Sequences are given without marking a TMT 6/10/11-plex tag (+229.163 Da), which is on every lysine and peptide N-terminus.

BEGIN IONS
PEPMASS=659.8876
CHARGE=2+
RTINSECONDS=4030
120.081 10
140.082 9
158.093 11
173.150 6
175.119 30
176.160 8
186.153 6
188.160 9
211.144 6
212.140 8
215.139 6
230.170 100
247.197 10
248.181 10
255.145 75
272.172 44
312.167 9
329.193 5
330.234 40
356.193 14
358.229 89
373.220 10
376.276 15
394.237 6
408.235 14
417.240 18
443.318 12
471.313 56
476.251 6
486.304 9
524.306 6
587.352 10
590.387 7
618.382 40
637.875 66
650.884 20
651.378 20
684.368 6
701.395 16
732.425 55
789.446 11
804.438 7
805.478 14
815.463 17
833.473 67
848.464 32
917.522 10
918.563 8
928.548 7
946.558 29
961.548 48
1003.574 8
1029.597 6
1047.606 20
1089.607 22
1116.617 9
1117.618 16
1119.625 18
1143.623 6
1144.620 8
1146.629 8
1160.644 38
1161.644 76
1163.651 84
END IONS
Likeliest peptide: QLFNTLTPR (0.99)
Modifications: only the fixed ones
Calculated mass: 1317.7608 Da
Protein: GH20621p (Jhbp13, Q9VK12)
Species: Drosophila melanogaster
Measured neutral mass: 1317.761 Da
Order not fixed by the main ion series: none
Peak labels:
230.17  tag ion
358.23  b1
255.15  y2-NH3
833.47  b5
471.31  b2
732.43  b4
961.55  y8
272.17  y2
330.23  a1
618.38  b3
848.46  y7
175.12  y1
946.56  b6
651.38  parent-NH3++
650.88  parent-H2O++
1047.61  b7
815.46  b5-H2O
701.40  y6
356.19  y3-NH3
805.48  a5
443.32  a2
158.09  y1-NH3
373.22  y3
587.35  y5
120.08  Imm-F
486.30  y4
918.56  a6
928.55  b6-H2O
590.39  a3
684.37  y6-NH3
215.14  internal TL
476.25  internal LFNT
1029.60  b7-H2O

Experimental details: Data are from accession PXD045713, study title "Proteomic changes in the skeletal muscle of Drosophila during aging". The sample derives from Drosophila melanogaster. Recorded for this sample: run type: fraction series; strain: w1118; material: thorax (skeletal muscle), male; mixed conditions: age 1 week and 8 weeks; fraction: 11. Protease used: trypsin. For these measurements the instrument was Orbitrap Fusion and fragmentation was done by HCD.